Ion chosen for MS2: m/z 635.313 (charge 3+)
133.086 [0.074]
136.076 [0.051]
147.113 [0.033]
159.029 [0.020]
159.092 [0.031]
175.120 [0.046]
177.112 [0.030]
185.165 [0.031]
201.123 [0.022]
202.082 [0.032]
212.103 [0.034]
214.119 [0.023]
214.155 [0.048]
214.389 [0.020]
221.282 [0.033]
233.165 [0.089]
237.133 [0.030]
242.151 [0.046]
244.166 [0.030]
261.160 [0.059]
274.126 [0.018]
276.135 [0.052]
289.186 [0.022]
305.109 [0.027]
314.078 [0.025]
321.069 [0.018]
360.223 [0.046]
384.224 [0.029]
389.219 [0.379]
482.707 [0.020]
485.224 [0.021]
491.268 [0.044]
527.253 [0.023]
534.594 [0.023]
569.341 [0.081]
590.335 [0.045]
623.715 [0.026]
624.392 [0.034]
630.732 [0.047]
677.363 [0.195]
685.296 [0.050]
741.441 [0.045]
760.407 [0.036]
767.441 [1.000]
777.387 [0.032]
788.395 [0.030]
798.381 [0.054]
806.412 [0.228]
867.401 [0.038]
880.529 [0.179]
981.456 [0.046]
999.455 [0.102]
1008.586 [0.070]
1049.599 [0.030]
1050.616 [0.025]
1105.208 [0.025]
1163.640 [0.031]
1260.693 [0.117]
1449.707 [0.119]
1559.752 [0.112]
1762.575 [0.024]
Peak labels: 147.11 is y1 +K; 289.19 is y3 +AA; 360.22 is y4 +A; 491.27 is y5 +M; 590.34 is y6 +V; 677.36 is y7 +S; 806.41 is y8 +E; 685.30 is b6; 798.38 is b7 +L; 999.46 is b9 +SN; 201.12 is y2-17; 788.40 is y8-18; 867.40 is b8-18; 981.46 is b9-18; 214.12 is int. AAA
Proposed peptide: VDHFADLSNVESVMAAAK, probability 0.99
Mods: none
Chemical formula: C82H130N22O28S
Calculated mass: 1902.9146 Da
Intensity explained: 23%
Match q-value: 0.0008
Observed mass: 1902.917 Da
Order not fixed by the main ion series: V1-D6, S8-N9

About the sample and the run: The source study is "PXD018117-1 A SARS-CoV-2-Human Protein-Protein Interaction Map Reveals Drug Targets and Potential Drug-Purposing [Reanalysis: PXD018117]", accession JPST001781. Proteolytic enzyme: trypsin. The mass spectrometer was Q Exactive Plus.